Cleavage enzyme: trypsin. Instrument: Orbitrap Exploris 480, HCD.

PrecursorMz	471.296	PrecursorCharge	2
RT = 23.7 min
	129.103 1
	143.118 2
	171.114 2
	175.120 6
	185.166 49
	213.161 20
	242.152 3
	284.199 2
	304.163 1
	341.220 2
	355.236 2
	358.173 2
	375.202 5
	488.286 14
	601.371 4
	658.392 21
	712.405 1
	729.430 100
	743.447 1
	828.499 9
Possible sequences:
#1 LVAGILAER	0.99
Molecular formula: C42H76N12O12
Monoisotopic mass: 940.5706 Da
Share of listed intensity explained: 99%
Backbone bonds with an ion: 8 of 8
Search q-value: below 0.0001
Precursor neutral mass: 940.577 Da
Identified fragments:
mz,ion
175.120,y1
304.163,y2
375.202,y3
488.286,y4
601.371,y5
658.392,y6
729.430,y7
828.499,y8
213.161,b2
284.199,b3
341.220,b4
358.173,y3-17
712.405,y7-17
185.166,a2
143.118,internal-VA-28
171.114,internal-VA
242.152,internal-AGI
355.236,internal-AGIL